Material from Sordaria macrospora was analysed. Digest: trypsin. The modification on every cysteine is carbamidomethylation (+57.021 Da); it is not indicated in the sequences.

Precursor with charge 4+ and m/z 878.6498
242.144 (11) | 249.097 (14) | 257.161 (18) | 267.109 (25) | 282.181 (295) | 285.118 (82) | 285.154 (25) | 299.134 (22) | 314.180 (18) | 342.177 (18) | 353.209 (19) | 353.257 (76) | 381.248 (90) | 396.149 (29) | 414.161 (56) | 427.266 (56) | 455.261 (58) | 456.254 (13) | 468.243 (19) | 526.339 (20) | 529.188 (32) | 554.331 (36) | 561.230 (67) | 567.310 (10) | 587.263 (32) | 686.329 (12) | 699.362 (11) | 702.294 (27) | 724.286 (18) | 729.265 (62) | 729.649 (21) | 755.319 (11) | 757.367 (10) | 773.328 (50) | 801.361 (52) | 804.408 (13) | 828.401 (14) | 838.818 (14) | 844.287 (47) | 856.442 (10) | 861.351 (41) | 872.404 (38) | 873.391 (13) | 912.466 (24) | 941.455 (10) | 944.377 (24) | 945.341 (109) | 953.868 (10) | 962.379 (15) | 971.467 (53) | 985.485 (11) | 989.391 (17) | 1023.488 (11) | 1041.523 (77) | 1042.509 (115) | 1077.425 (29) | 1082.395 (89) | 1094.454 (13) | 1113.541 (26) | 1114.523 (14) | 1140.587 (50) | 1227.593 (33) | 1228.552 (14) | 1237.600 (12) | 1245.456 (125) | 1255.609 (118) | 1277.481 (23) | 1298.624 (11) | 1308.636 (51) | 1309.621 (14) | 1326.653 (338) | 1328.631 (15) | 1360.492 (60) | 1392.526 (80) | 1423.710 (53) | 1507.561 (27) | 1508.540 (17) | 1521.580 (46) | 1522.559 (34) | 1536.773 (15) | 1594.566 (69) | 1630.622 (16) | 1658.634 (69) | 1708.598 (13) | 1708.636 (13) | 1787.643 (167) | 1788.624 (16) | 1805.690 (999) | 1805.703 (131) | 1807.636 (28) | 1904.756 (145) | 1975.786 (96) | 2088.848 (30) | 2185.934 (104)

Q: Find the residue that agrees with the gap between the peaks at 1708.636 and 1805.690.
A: Subtraction gives 97.054, which matches the residue mass of proline (P) (97.053).

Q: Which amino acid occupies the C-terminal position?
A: E = glutamate.

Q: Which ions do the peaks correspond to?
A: {"285.118": "y(2)", "414.161": "y(3)", "529.188": "y(4)", "729.265": "y(6)", "844.287": "y(7)", "945.341": "y(8)", "1082.395": "y(9)", "1245.456": "y(10)", "1360.492": "y(11)", "1507.561": "y(12)", "1594.566": "y(13)", "1708.636": "y(14)", "1805.690": "y(15)", "1904.756": "y(16)", "1975.786": "y(17)", "2088.848": "y(18)", "2185.934": "y(19)", "285.154": "b(4)", "342.177": "b(5)", "455.261": "b(6)", "554.331": "b(7)", "912.466": "b(10)", "1041.523": "b(11)", "1140.587": "b(12)", "1255.609": "b(13)", "1326.653": "b(14)", "1423.710": "b(15)", "1536.773": "b(16)", "804.408": "b(17) 2+", "267.109": "y(2)-H2O", "396.149": "y(3)-H2O", "1787.643": "y(15)-H2O", "944.377": "y(16)-NH3 2+", "1237.600": "b(13)-H2O", "1308.636": "b(14)-H2O", "1309.621": "b(14)-NH3", "257.161": "a(4)", "314.180": "a(5)", "427.266": "a(6)", "282.181": "internal API", "299.134": "internal PNS", "381.248": "internal PIAV", "561.230": "internal PNSFD"}

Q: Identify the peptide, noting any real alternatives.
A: GGVAGLVDKDEVDAPIAVPNSFDYHTDAEDEHE
Match confidence: 0.99

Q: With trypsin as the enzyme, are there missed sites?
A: n = 1; after K9.

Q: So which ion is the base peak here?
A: That peak, m/z 1805.690, is y(15): the last 15 residues (PNSFDYHTDAEDEHE), charge 1+.

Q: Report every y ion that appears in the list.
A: y2, y3, y4, y6, y7, y8, y9, y10, y11, y12, y13, y14, y15, y16, y17, y18 and y19.